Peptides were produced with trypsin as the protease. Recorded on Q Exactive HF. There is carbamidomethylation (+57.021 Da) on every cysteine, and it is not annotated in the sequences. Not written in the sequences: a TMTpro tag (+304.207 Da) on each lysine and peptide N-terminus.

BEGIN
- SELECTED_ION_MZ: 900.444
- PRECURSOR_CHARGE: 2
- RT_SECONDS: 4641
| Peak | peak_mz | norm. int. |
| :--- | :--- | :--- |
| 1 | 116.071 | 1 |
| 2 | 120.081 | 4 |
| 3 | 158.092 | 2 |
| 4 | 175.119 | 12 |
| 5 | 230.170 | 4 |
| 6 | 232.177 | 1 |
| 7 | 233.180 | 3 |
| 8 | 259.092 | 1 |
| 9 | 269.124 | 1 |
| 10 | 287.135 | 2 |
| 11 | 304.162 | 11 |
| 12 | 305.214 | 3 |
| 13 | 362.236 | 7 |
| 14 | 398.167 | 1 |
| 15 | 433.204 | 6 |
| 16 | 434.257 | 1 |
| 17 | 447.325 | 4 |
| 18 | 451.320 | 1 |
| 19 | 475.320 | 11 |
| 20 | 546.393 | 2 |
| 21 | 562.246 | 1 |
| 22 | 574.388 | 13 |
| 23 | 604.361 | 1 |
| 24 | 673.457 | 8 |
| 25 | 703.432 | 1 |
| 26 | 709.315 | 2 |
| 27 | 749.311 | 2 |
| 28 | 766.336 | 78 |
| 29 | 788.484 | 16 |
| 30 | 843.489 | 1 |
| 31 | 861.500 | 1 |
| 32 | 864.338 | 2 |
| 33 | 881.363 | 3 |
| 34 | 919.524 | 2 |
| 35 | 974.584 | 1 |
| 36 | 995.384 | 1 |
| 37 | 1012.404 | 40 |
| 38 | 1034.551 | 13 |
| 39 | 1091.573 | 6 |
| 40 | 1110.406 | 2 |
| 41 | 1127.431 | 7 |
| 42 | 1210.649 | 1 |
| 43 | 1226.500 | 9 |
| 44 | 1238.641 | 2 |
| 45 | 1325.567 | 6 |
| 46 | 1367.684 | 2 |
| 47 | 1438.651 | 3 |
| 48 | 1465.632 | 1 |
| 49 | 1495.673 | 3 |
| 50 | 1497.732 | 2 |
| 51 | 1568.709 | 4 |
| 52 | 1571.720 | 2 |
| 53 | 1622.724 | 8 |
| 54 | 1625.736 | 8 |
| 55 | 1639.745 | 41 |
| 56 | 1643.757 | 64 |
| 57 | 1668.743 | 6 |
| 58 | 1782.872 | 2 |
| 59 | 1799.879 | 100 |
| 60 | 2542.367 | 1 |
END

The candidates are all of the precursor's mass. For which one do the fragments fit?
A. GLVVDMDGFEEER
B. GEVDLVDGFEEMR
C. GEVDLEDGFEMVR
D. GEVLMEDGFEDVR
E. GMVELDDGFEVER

The answer is A, GLVVDMDGFEEER. Matched ions (b and y): 22 for A, 4 for B, 4 for C, 5 for D and 5 for E.

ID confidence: 0.99
What each peak is:
120.081 Imm-F
158.092 y1-NH3
175.119 y1
259.092 int EE
287.135 y2-NH3
304.162 y2
305.214 cleaved tag
362.236 b1
433.204 y3
447.325 a2
475.320 b2
546.393 a3
562.246 y4
574.388 b3
673.457 b4
709.315 y5
749.311 y6-NH3
766.336 y6
788.484 b5
864.338 y7-NH3
881.363 y7
919.524 b6
995.384 y8-NH3
1012.404 y8
1034.551 b7
1091.573 b8
1110.406 y9-NH3
1127.431 y9
1210.649 a9
1226.500 y10
1238.641 b9
1325.567 y11
1367.684 b10
1438.651 y12
1799.879 p